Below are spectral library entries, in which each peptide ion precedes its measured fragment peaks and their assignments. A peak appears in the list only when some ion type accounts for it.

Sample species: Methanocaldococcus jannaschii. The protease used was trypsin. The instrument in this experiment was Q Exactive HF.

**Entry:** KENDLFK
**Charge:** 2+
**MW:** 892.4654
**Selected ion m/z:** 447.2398
m/z  rel. int.  Ion
120.081  0.753  imm. F
129.102  1.000  y1-18
130.086  0.495  y1-17
147.113  0.499  y1
240.135  0.057  b2-18
241.118  0.049  b2-17
276.172  0.071  y2-18
294.182  0.302  y2
341.109  0.225  int END-18
343.161  0.133  int NDL
355.163  0.029  b3-17
359.119  0.096  int END
407.266  0.062  y3
470.188  0.203  b4-17
472.206  0.072  int ENDL
487.215  0.065  b4
582.286  0.041  b5-18
583.273  0.100  b5-17
600.299  0.056  b5
636.331  0.112  y5
747.371  0.046  b6
748.356  0.038  y6-17
765.376  0.089  y6
Confidence: strong

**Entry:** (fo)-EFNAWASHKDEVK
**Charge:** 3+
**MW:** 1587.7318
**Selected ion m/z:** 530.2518
m/z  rel. int.  Ion
110.071  0.072  imm. H
120.081  1.000  imm. F
129.102  0.180  y1-18
130.086  0.118  y1-17
147.113  0.173  y1
158.045  0.018  b1
158.093  0.060  int NA-28
159.091  0.200  imm. W
186.087  0.032  int NA
225.099  0.057  int SH
230.128  0.057  int AW-28
246.182  0.114  y2
258.123  0.042  int AW
262.118  0.056  int FN
266.162  0.031  int HK
287.103  0.058  b2-18
296.135  0.023  int ASH
305.112  0.039  b2
357.211  0.036  y3-18
372.166  0.033  int NAW
401.145  0.057  b3-18
419.152  0.033  b3
421.720  0.026  y7^2+
443.206  0.024  int NAWA
490.252  0.044  y4
618.344  0.052  y5
755.406  0.037  y6
842.429  0.026  y7
913.473  0.052  y8
Confidence: strong

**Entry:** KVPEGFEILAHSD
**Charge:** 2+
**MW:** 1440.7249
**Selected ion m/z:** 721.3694
m/z  rel. int.  Ion
101.107  0.038  a1
110.071  1.000  imm. H
120.081  0.079  imm. F
210.161  0.085  b2-18
211.144  0.048  b2-17
221.077  0.061  y2
228.170  0.132  b2
284.124  0.277  int PEG
316.129  0.037  int EGF-18
322.188  0.061  int LAH
334.140  0.094  int EGF
340.125  0.300  y3-18
358.136  0.496  y3
390.204  0.030  int FEI
411.164  0.132  y4-18
429.173  0.163  y4
431.194  0.125  int PEGF
447.224  0.074  int GFEI
524.247  0.038  y5-18
542.256  0.175  y5
560.232  0.277  int PEGFE
607.787  0.034  y11^2+
637.331  0.049  y6-18
655.334  0.122  y6
673.320  0.189  int PEGFEI
766.372  0.033  y7-18
784.385  0.049  y7
970.461  0.076  y9-18
988.470  0.142  y9
1099.501  0.043  y10-18
1117.510  0.070  y10
1214.560  0.077  y11
Confidence: very strong